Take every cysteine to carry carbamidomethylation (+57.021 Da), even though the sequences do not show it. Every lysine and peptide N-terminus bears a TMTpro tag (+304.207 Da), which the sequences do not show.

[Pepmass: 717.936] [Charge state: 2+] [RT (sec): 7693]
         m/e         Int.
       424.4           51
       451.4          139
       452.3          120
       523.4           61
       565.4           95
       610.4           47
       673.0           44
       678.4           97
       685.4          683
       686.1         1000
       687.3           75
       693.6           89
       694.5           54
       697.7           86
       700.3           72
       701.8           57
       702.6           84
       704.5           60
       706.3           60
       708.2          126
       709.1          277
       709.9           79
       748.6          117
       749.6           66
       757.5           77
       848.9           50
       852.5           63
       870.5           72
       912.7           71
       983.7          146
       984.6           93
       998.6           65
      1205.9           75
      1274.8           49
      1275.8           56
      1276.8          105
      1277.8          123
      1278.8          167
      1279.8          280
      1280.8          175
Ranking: {"FASFINK": "99%"}
Theoretical neutral mass: 1433.8528 Da
Bonds covered: 6 of 6
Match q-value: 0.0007
Species: Homo sapiens
Residues whose order the peaks leave open: none
Assignments: 709.1 parent-H2O++; 983.7 y6; 451.4 y1; 452.3 b1; 678.4 y3; 565.4 y2; 984.6 b6; 757.5 b4; 870.5 b5; 912.7 y5; 852.5 b5-H2O; 523.4 b2; 424.4 a1; 610.4 b3

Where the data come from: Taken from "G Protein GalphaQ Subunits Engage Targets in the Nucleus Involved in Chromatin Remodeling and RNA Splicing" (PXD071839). The sample was sourced from Homo sapiens. The sample: strain: HEK293A; material: cells; extract: streptavidin pulldown of biotinylated proteins; multiplexed conditions: Galphaq(Q209L)-TurboID, Galphaq(wild type)-TurboID, TurboID-CaaX control. The protein sample was treated with trypsin for digestion. Fragmentation by CID; spectra measured on Orbitrap Fusion. Fragments were measured at unit resolution, so match them within 0.5 m/z.